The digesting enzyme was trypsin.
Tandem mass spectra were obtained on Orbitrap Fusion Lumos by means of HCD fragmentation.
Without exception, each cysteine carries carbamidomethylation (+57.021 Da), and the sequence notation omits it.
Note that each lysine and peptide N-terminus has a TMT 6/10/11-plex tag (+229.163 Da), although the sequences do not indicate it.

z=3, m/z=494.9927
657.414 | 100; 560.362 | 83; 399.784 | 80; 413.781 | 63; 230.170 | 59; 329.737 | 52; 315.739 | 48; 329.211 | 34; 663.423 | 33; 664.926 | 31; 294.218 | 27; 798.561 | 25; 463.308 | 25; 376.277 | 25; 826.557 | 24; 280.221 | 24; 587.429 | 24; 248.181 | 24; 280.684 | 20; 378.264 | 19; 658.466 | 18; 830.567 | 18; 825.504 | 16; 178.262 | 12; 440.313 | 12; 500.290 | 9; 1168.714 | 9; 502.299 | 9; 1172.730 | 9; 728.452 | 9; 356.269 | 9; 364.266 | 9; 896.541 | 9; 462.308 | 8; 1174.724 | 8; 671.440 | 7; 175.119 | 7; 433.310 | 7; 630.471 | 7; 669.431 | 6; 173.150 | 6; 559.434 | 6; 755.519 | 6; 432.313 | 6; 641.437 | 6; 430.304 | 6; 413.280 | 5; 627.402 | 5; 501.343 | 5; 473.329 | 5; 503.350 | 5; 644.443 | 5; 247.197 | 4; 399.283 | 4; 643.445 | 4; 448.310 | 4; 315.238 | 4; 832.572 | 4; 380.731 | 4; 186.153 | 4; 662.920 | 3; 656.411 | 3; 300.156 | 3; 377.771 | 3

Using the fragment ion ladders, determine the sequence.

Precursor: m/z 494.9927; charge: 3+; neutral mass: 1481.956 Da.

y series, C-terminal residue first, counted from water plus a proton (19.018):
y1 376.277: +357.259 = K(+229.16)
y2 463.308: +87.031 = S
y3 560.362: +97.054 = P
y4 657.414: +97.052 = P
y5 728.452: +71.038 = A
y6 825.504: +97.052 = P
y7 896.541: +71.037 = A
The whole peptide (MH+) lies 586.42 above the last y ion, matching K(+229.16) with the terminal +229.16

Reading the b ions from the N-terminus, with a proton (1.007) as the start:
b1 587.429: +586.422 = K(+229.16) with the terminal +229.16
b2 658.466: +71.037 = A
b3 755.519: +97.053 = P
b4 826.557: +71.038 = A

Match = KAPAPPSK, mass (calc.) = 1481.954 Da.

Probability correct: 99%
Ions assigned: 230.170 [tag ion]; 280.684 [y3^2]; 294.218 [b1^2]; 329.211 [y4^2]; 329.737 [b2^2]; 376.277 [y1]; 378.264 [b3^2]; 413.781 [b4^2]; 462.308 [b5^2]; 463.308 [y2]; 559.434 [a1]; 560.362 [y3]; 587.429 [b1]; 630.471 [a2]; 641.437 [b2-NH3]; 657.414 [y4]; 658.466 [b2]; 728.452 [y5]; 755.519 [b3]; 798.561 [a4]; 825.504 [y6]; 826.557 [b4]; 896.541 [y7]